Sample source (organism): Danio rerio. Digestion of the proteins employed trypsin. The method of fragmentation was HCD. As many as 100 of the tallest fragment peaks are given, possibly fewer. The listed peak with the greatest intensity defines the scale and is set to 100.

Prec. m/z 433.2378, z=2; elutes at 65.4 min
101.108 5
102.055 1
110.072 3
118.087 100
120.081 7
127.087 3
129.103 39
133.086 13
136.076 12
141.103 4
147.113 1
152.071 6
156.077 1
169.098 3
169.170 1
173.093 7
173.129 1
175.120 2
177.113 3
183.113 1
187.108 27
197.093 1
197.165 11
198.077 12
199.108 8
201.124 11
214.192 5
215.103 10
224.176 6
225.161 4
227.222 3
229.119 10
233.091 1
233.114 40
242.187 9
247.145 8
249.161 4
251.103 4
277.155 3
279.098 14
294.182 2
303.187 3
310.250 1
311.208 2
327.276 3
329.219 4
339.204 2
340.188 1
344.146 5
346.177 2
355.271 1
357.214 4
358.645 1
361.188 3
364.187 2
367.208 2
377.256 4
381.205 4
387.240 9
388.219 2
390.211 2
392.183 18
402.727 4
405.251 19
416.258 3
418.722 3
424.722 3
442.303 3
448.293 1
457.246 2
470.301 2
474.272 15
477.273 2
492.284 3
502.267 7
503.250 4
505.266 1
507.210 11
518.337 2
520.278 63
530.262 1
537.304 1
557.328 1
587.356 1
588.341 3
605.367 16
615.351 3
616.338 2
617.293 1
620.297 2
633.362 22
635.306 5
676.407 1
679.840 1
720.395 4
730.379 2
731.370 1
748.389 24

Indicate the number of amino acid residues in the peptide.
It contains 7 residues.

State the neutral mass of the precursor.
864.461 Da, i.e. (m/z − 1.00728) × 2.

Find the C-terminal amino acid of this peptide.
Valine, written V.

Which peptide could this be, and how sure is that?
KLYDIDV
Reliability: 98%
Not ruled out: none in contention

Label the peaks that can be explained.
[(118.087, "y1"), (233.114, "y2"), (242.187, "b2"), (405.251, "b3"), (520.278, "b4"), (633.362, "b5"), (748.389, "b6"), (215.103, "y2-H2O"), (224.176, "b2-H2O"), (225.161, "b2-NH3"), (387.240, "b3-H2O"), (502.267, "b4-H2O"), (503.250, "b4-NH3"), (615.351, "b5-H2O"), (616.338, "b5-NH3"), (730.379, "b6-H2O"), (101.108, "a1"), (214.192, "a2"), (377.256, "a3"), (492.284, "a4"), (605.367, "a5"), (720.395, "a6"), (424.722, "prec-NH3 2+"), (201.124, "int(DI-CO)"), (229.119, "int(DI)"), (249.161, "int(LY-CO)"), (251.103, "int(YD-CO)"), (277.155, "int(LY)"), (279.098, "int(YD)"), (344.146, "int(DID)"), (392.183, "int(LYD)"), (505.266, "int(LYDI)"), (507.210, "int(YDID)"), (136.076, "Y immonium")]

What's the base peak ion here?
m/z 118.087 is labelled y1, which refers to the last residue (V), charge 1+.

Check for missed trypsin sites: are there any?
Missed cleavages: 1; C-terminal to K1.

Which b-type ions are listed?
b2, b3, b4, b5 and b6.